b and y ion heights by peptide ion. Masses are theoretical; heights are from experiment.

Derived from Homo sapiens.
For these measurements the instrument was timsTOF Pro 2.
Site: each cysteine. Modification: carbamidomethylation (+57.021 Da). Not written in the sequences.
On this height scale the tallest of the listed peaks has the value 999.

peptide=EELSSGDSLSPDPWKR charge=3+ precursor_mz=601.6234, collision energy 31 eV
259.092 324 b2
293.677 273 y4(2+)
372.177 348 b3
443.233 380 y7(2+)
489.293 253 y3
499.775 372 y8(2+)
543.291 259 y9(2+)
586.346 425 y4
600.804 239 y10(2+)
603.262 101 b6
629.315 999 y11(2+)
672.831 530 y12(2+)
701.373 287 y5
716.347 971 y13(2+)
772.889 299 y14(2+)
798.426 160 y6
805.321 188 b8
837.410 277 y15(2+)
885.458 334 y7
998.542 142 y8
1085.574 230 y9
1344.654 99 y12

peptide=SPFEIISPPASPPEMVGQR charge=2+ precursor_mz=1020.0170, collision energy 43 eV
461.203 607 b4
574.287 281 b5
590.308 999 y5
687.371 491 b6
719.350 467 y6
774.403 334 b7
913.456 380 y8
1126.578 487 b11
1168.578 685 y11
1265.631 421 y12
1352.663 215 y13

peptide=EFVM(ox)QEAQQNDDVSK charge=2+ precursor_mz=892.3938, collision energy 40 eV
448.240 928 y4
523.222 963 b4
563.267 828 y5
651.281 999 b5
677.310 856 y6
780.323 663 b6
805.369 585 y7
851.360 856 b7
933.427 657 y8
979.419 842 b8
1004.464 714 y9
1261.566 500 y11
1408.601 635 y12

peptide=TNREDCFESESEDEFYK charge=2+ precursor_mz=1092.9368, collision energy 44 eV
310.176 886 y2
372.199 986 b3
457.245 635 y3
586.287 999 y4
616.269 804 b5
917.389 484 y7

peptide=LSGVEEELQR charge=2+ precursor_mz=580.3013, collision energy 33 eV
303.178 488 y2
416.262 342 y3
486.256 475 b5
545.304 418 y4
674.347 634 y5
803.389 999 y6
902.458 285 y7
959.479 395 y8
985.484 398 b9
1046.511 319 y9

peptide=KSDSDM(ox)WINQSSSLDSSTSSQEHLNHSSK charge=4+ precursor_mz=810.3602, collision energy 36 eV
321.177 302 y3
331.161 697 b3
433.671 176 b7(2+)
458.236 593 y4
540.265 666 y9(2+)
572.279 379 y5
611.264 532 b10(2+)
654.780 329 b11(2+)
680.256 815 b6
685.363 632 y6
698.296 256 b12(2+)
764.853 628 y14(2+)
822.366 999 y15(2+)
822.422 337 y7
866.335 425 b7
878.908 444 y16(2+)
922.424 479 y17(2+)
965.940 842 y18(2+)
979.419 364 b8
1009.456 647 y19(2+)
1093.462 145 b9
1308.552 390 b11

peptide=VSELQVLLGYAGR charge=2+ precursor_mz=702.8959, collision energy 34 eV
316.150 334 b3
429.234 486 b4
466.241 295 y4
523.262 626 y5
557.293 774 b5
636.346 439 y6
656.361 295 b6
749.430 906 y7
769.445 400 b7
848.499 999 y8
882.529 610 b8
976.557 257 y9
1089.641 439 y10
1218.684 408 y11

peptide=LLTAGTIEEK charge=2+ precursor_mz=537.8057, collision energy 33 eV
227.175 419 b2
276.155 384 y2
405.198 291 y3
518.282 199 y4
619.330 35 y5
676.351 776 y6
747.388 534 y7
799.456 242 b8
848.436 999 y8
928.499 278 b9
961.520 460 y9